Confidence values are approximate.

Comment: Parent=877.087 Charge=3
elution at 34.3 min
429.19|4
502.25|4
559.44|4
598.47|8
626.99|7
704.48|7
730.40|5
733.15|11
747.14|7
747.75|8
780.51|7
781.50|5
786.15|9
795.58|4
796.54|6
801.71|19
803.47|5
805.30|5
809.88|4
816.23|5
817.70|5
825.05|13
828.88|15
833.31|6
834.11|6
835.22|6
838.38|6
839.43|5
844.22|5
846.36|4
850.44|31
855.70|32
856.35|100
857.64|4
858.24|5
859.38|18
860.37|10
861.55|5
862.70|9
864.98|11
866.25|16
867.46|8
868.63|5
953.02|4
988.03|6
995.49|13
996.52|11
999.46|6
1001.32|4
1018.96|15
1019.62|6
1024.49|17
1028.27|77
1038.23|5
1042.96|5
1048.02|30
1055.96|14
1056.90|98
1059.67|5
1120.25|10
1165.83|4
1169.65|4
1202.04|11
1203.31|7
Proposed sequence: LNYKPQE(+57.02)EYPDLSKHNNHM(+15.99)AK
Posterior probability: 20%
Close rivals: LNYKPQEE(+57.02)YPDLSKHNNHM(+15.99)AK, 10%; something else, 70%
Peak assignments for the leading candidate: 730.40 [y6]; 786.15 [y13++]; 801.71 [y19+++]; 850.44 [y14++]; 995.49 [y8]; 1059.67 [b8]; 1120.25 [y18++]; 1202.04 [y19++]

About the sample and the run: Taxonomy: Mus musculus. Sample conditions: strain: C57BL/6J; material: soleus muscle; treatment: hypergravity. The enzyme used for digestion was trypsin. The mass spectrometer used for acquisition was LTQ Orbitrap Elite. Expect fragment mass errors of up to 0.5 m/z.